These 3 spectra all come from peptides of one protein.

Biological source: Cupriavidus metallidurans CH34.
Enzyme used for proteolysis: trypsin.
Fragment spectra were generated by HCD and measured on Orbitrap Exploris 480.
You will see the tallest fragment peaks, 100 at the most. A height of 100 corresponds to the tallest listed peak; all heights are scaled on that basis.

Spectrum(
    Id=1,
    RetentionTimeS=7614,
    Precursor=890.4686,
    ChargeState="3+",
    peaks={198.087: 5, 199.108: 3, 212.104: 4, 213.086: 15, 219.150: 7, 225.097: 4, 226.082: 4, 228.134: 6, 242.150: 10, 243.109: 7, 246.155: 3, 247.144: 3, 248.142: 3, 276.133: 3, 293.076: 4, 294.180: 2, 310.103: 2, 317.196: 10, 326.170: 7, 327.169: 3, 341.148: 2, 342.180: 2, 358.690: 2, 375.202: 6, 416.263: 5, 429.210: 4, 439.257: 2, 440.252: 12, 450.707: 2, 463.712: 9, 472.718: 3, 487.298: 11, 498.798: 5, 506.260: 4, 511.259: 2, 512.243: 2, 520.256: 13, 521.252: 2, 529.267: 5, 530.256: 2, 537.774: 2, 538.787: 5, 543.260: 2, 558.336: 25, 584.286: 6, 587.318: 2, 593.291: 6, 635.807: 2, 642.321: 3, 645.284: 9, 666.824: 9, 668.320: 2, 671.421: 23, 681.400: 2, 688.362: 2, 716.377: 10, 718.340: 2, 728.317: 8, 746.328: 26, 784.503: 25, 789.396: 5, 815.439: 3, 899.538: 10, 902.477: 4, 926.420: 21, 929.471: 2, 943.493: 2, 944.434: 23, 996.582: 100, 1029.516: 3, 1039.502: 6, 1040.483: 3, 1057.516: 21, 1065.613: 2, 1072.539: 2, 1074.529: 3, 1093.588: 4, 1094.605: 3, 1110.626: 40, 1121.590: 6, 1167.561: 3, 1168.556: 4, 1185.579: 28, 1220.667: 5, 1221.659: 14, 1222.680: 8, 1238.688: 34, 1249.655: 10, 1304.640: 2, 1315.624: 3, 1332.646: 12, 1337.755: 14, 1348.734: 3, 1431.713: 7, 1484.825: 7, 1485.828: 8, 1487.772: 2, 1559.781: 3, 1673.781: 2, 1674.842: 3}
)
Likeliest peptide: KANDTDTPTLQFVQNPDILAAVAAR
Estimated confidence: confident, 99%
Alternatives: n/a
Annotation:
m/z 199.108: internal TP
m/z 212.104: internal NP
m/z 213.086: internal PD
m/z 219.150: internal FV-CO
m/z 228.134: internal VQ
m/z 242.150: internal LQ
m/z 243.109: internal QN
m/z 246.155: y_2
m/z 247.144: internal FV
m/z 248.142: internal QF-CO
m/z 276.133: internal QF
m/z 317.196: y_3
m/z 326.170: internal PDI
m/z 342.180: internal VQN
m/z 375.202: internal QFV
m/z 416.263: y_4
m/z 429.210: b_4
m/z 439.257: internal PDIL
m/z 440.252: internal PTLQ
m/z 463.712: b_9-H2O^2
m/z 472.718: b_9^2
m/z 487.298: y_5
m/z 498.798: y_10^2
m/z 512.243: b_5-H2O
m/z 520.256: b_10-H2O^2
m/z 529.267: b_10^2
m/z 530.256: b_5
m/z 558.336: y_6
m/z 584.286: b_11-H2O^2
m/z 587.318: internal PTLQF
m/z 593.291: b_11^2
m/z 645.284: b_6
m/z 666.824: b_12^2
m/z 671.421: y_7
m/z 718.340: a_7
m/z 728.317: b_7-H2O
m/z 746.328: b_7
m/z 784.503: y_8
m/z 899.538: y_9
m/z 926.420: b_9-H2O
m/z 944.434: b_9
m/z 996.582: y_10
m/z 1029.516: a_10
m/z 1039.502: b_10-H2O
m/z 1040.483: b_10-NH3
m/z 1057.516: b_10
m/z 1093.588: y_11-NH3
m/z 1110.626: y_11
m/z 1167.561: b_11-H2O
m/z 1168.556: b_11-NH3
m/z 1185.579: b_11
m/z 1220.667: y_12-H2O
m/z 1221.659: y_12-NH3
m/z 1238.688: y_12
m/z 1315.624: b_12-NH3
m/z 1332.646: b_12
m/z 1337.755: y_13
m/z 1431.713: b_13
m/z 1484.825: y_14
m/z 1485.828: y_14 13C
m/z 1559.781: b_14

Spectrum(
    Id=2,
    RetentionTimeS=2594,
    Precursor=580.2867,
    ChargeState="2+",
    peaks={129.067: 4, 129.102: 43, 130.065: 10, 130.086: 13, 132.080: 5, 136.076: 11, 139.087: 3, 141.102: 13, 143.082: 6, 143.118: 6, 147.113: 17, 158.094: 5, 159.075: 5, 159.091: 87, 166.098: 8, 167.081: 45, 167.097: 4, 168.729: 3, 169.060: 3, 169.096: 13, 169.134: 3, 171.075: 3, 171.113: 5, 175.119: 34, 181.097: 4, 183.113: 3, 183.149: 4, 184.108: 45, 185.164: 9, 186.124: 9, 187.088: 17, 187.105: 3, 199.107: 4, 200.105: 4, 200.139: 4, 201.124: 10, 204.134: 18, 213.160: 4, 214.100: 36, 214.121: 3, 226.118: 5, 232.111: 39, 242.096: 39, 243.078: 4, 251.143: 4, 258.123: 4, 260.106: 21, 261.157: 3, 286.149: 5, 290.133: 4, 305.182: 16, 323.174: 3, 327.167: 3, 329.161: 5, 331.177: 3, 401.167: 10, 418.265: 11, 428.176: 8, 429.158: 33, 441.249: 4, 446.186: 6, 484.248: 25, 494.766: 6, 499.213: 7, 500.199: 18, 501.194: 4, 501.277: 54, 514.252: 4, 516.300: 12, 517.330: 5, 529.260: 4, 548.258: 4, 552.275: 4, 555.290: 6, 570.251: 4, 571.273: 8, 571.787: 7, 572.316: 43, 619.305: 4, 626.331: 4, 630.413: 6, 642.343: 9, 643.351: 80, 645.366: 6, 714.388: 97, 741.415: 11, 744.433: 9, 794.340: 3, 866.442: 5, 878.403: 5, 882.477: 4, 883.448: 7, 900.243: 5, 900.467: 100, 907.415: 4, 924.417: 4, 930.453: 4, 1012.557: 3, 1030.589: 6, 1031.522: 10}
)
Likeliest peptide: QMWAAAPTQR
Estimated confidence: confident, 99%
Alternatives: n/a
Annotation:
m/z 141.102: internal AP-CO
m/z 143.082: internal AA
m/z 158.094: y_1-NH3
m/z 159.091: W immonium
m/z 169.096: internal AP
m/z 171.113: internal PT-CO
m/z 175.119: y_1
m/z 181.097: internal PT-H2O
m/z 199.107: internal PT
m/z 232.111: a_2
m/z 242.096: b_2-H2O
m/z 243.078: b_2-NH3
m/z 258.123: internal WA
m/z 260.106: b_2
m/z 286.149: y_2-NH3
m/z 327.167: internal PTQ
m/z 329.161: internal WAA
m/z 428.176: b_3-H2O
m/z 429.158: b_3-NH3
m/z 446.186: b_3
m/z 484.248: y_4-NH3
m/z 499.213: b_4-H2O
m/z 500.199: b_4-NH3
m/z 501.277: y_4
m/z 555.290: y_5-NH3
m/z 570.251: b_5-H2O
m/z 572.316: y_5
m/z 626.331: y_6-NH3
m/z 643.351: y_6
m/z 714.388: y_7
m/z 883.448: y_8-NH3
m/z 900.467: y_8
Probable co-eluting peptide: KGDEVIVLTGK (2+), giving y_1 147.113, b_2 186.124, y_2 204.134, y_3 305.182, y_4 418.265, y_5 517.330, b_5 529.260, y_6 630.413, b_6 642.343, b_7 741.415

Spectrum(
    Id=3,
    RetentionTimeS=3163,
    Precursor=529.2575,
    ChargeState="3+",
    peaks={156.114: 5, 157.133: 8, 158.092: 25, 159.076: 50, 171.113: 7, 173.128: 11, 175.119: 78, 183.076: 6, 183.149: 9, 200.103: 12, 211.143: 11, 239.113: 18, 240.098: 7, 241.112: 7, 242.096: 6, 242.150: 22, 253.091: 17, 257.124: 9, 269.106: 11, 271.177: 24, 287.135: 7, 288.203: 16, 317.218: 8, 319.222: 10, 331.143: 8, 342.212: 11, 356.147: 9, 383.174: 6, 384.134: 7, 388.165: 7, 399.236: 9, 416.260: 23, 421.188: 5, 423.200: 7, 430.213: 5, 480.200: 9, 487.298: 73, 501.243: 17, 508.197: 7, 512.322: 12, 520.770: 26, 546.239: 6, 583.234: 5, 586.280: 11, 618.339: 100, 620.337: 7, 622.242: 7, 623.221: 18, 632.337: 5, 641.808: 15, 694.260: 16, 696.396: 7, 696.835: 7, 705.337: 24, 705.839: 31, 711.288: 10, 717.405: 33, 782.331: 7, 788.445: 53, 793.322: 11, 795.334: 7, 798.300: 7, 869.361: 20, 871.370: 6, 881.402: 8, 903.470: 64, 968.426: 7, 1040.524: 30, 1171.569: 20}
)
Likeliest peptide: SAQQMHDAVMAQLR
Estimated confidence: confident, 99%
Alternatives: n/a
Annotation:
m/z 158.092: y_1-NH3
m/z 159.076: b_2
m/z 171.113: internal AV
m/z 175.119: y_1
m/z 200.103: internal AQ
m/z 241.112: internal MH-CO
m/z 242.150: internal QL
m/z 253.091: internal HD
m/z 257.124: internal QQ
m/z 269.106: internal MH
m/z 271.177: y_2-NH3
m/z 287.135: b_3
m/z 288.203: y_2
m/z 331.143: internal MAQ
m/z 384.134: internal MHD
m/z 388.165: internal QQM
m/z 399.236: y_3-NH3
m/z 416.260: y_3
m/z 423.200: internal HDAV
m/z 430.213: internal VMAQ
m/z 487.298: y_4
m/z 520.770: y_9^2
m/z 546.239: b_5
m/z 618.339: y_5
m/z 641.808: y_11-NH3^2
m/z 705.337: y_12-H2O^2
m/z 705.839: y_12-NH3^2
m/z 717.405: y_6
m/z 788.445: y_7
m/z 869.361: b_8
m/z 903.470: y_8
m/z 968.426: b_9
m/z 1040.524: y_9
m/z 1171.569: y_10

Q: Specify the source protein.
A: Coenzyme A biosynthesis bifunctional protein CoaBC (dfp, Q1LJB6).

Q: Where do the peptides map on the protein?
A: QMWAAAPTQR (127-136), SAQQMHDAVMAQLR (252-265), KANDTDTPTLQFVQNPDILAAVAAR (291-315).

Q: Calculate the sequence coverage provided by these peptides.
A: Sequence coverage is 12% (49 of 399 residues).